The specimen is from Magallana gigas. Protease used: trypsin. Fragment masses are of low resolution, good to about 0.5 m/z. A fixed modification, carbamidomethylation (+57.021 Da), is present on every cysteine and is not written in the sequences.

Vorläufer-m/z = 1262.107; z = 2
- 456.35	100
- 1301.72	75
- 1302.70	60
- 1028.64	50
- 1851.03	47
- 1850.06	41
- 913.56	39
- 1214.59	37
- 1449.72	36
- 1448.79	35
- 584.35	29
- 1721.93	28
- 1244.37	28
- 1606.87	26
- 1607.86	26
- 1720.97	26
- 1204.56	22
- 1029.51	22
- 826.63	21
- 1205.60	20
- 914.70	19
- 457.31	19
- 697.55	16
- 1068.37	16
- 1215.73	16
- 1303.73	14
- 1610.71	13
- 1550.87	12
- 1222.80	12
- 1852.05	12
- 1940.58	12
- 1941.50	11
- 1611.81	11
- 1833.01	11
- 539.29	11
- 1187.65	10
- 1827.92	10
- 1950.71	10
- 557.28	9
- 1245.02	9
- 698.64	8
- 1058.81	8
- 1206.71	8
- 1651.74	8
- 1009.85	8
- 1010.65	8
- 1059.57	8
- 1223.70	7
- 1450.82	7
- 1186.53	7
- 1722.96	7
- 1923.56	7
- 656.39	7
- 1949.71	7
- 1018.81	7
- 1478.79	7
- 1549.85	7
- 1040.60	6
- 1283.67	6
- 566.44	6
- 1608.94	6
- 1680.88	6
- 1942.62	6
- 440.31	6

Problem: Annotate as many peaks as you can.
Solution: y4 = 456.35, y11 = 1301.72, y11 isotope = 1302.70, y9 = 1028.64, y16 isotope = 1851.03, y16 = 1850.06, y8 = 913.56, y10 = 1214.59, y12 isotope = 1449.72, y12 = 1448.79, y5 = 584.35, y15 isotope = 1721.93, y14 = 1606.87, y14 isotope = 1607.86, y15 = 1720.97, b12-H2O = 1204.56, y9 isotope = 1029.51, y7 = 826.63, y8 isotope = 914.70, y4 isotope = 457.31, y6 = 697.55, y19(2+) = 1068.37, y10 isotope = 1215.73, b15 = 1610.71, b15 isotope = 1611.81, y16-NH3 = 1833.01, b6-H2O = 557.28, y6 isotope = 698.64, y9-H2O = 1010.65, b7-H2O = 656.39, y18(2+) = 1018.81, b14-NH3 = 1478.79, y13 = 1549.85, y11-H2O = 1283.67, y5-H2O = 566.44, b16-NH3 = 1680.88

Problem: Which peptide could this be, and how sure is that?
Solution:
* SDSVVSVENGTFSWDSELQPALR	firm

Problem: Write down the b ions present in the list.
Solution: b15.

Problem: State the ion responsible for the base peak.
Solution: m/z 456.35 is identified as y4, representing the last 4 residues (PALR), charge 1+.

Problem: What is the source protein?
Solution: ABC-type glutathione-S-conjugate transporter (A0A8W8KS48), residues 656 to 678 (other genes whose proteins hold it: 1).

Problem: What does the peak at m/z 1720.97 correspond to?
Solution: The peak at m/z 1720.97 is the ion y15, which here means the last 15 residues (NGTFSWDSELQPALR), charge 1+.